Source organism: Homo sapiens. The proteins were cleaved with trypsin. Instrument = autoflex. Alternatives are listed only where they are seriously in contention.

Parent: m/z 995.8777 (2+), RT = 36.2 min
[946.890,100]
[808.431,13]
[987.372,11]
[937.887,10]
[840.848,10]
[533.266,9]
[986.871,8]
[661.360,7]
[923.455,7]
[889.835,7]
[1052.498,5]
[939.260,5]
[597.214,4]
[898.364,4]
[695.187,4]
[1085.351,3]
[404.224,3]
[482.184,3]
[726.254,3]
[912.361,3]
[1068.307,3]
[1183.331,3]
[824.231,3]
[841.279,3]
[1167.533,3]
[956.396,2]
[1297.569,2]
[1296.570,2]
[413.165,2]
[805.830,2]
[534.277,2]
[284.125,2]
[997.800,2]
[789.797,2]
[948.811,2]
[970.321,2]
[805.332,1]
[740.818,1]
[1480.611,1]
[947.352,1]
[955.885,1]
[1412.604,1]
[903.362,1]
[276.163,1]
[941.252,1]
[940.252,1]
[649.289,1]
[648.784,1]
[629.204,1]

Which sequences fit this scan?
- PDAES[Phospho]DEDEDFKEQTR - very strong

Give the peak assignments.
276.163 is y2, 404.224 is y3, 533.266 is y4, 661.360 is y5, 808.431 is y6, 923.455 is y7, 1052.498 is y8, 1167.533 is y9, 1296.570 is y10, 648.784 is y10²⁺, 789.797 is y12²⁺, 889.835 is y14²⁺, 947.352 is y15²⁺, 284.125 is b3, 413.165 is b4, 695.187 is b6, 824.231 is b7, 939.260 is b8, 1068.307 is b9, 1183.331 is b10, 1480.611 is y12-H3PO4, 740.818 is y12-H3PO4²⁺, 805.332 is y13-H3PO4²⁺, 840.848 is y14-H3PO4²⁺, 898.364 is y15-H3PO4²⁺, 482.184 is b5-H3PO4, 597.214 is b6-H3PO4, 726.254 is b7-H3PO4, 841.279 is b8-H3PO4, 970.321 is b9-H3PO4, 1085.351 is b10-H3PO4, 946.890 is precursor-H3PO4²⁺, 986.871 is precursor-H2O²⁺, 987.372 is precursor-NH3²⁺, 649.289 is y10²⁺ isotope, 805.830 is y13-H3PO4²⁺ isotope, 1297.569 is y10 isotope

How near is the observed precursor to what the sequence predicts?
Theory gives m/z 995.8811; the error is then -3.4 ppm.